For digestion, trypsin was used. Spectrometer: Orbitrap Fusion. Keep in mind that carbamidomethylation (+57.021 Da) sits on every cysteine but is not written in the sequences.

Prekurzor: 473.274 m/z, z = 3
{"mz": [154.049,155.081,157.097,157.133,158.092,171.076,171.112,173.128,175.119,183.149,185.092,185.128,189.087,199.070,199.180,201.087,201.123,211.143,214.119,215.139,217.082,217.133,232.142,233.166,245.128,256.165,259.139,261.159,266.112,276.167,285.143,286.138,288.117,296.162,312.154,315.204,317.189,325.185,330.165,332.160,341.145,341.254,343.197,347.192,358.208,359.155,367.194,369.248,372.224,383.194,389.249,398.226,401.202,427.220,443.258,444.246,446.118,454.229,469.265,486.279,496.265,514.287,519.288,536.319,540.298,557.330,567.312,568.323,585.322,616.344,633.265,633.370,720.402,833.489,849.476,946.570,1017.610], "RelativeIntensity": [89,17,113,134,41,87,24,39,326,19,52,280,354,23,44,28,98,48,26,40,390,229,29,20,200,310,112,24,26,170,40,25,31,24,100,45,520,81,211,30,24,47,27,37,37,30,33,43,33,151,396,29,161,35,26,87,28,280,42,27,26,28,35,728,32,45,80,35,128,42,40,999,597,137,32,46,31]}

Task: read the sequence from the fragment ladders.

The uncharged mass of the precursor at m/z 473.274 (3+) is 1416.800 Da.

Stepping through the y ions from the C-terminus, beginning from water plus a proton (19.018):
y1 175.119: +156.101 = R
y2 276.167: +101.048 = T
y3 389.249: +113.082 = L/I
y4 536.319: +147.070 = F
y5 633.370: +97.051 = P
y6 720.402: +87.032 = S
y7 833.489: +113.087 = L/I
y8 946.570: +113.081 = L/I
y9 1017.610: +71.040 = A
From: last y ion; to: whole peptide (MH+); difference: 400.20 = an unread stretch

Take a proton (1.007) as the start and read the b series from the N-terminus:
b2 217.082: +216.075 = a gap (could be D + T, or E + S, in either order)
b3 330.165: +113.083 = L/I
b4 401.202: +71.037 = A
b6 585.322: +184.120 = a gap (could be A + L/I, in either order)

Combined: <gap 216.075>LAALLSPFLTR. These steps give only the mass of each gap. Any L could be I.

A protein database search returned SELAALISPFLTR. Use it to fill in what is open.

216.075: SE, 216.075 by calculation
Peptide mass: 1416.798 Da (calculated).

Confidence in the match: confident
Interpreted peaks: y5 (633.370), y4 (536.319), y6 (720.402), y5^2 (317.189), y3 (389.249), b2 (217.082), a2 (189.087), y1 (175.119), internal LAA (256.165), internal LA (185.128), b5-18 (454.229), internal PF-28 (217.133), b3 (330.165), internal PF (245.128), y2 (276.167), b4 (401.202), b4-18 (383.194), y7 (833.489), internal LA-28 (157.133), b6 (585.322), internal SP-28 (157.097), y2-17 (259.139), b3-18 (312.154), internal IS (201.123), b6-18 (567.312), internal SP (185.092), y8 (946.570), a6 (557.330), internal LAAL (369.248), y5-17 (616.344), y1-17 (158.092), internal LT (215.139), internal IS-28 (173.128), y4-17 (519.288), y3-17 (372.224), y9 (1017.610), internal SPF (332.160), internal FL (261.159), b2-18 (199.070), internal FL-28 (233.166)